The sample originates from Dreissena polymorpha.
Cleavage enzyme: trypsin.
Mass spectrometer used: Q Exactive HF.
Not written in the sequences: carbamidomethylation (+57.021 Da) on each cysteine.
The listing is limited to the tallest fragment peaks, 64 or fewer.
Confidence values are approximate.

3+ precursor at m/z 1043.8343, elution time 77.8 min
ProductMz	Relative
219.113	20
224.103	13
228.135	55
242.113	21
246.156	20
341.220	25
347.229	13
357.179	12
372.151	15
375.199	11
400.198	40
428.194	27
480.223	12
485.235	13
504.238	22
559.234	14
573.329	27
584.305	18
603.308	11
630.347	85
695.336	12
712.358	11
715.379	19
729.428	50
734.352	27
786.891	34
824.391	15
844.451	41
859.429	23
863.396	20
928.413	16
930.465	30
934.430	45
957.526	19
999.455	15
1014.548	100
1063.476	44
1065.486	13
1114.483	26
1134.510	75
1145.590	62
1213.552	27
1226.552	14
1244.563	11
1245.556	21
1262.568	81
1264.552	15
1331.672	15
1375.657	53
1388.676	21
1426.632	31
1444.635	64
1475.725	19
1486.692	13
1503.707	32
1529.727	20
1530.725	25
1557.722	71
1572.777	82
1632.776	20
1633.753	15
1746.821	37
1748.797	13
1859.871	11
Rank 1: FAEDATVGHADVSSGIPSGWMGLDVGPESIK (confidence 99%)
PTMs: none; Molecular formula: C137H209N35O47S; Monoisotopic mass: 3128.4761 Da; Source protein: Phosphoglycerate kinase (DPMN_103136, A0A9D4H9A4); Measured neutral mass: 3128.481 Da; Order taken from the database: F1-A2, E3-H9, S13-G15, S18-G19, D24-V25, P27-E28, S29-K31
What each peak is:
y10	1014.55
y6	630.35
y15	1572.78
b16	1557.72
b15	1444.64
y11	1145.59
y8	844.45
y15^2	786.89
b15-18	1426.63
b12	1213.55
y5	573.33
internal PSGW	428.19
b11	1114.48
a16 iso1	1530.73
internal PSG	242.11
a16	1529.73
b2	219.11
y9	957.53
y14	1475.73
b9	928.41
y12	1331.67
b10	999.46
internal PSGWM	559.23
internal PSG-18	224.10
y3	347.23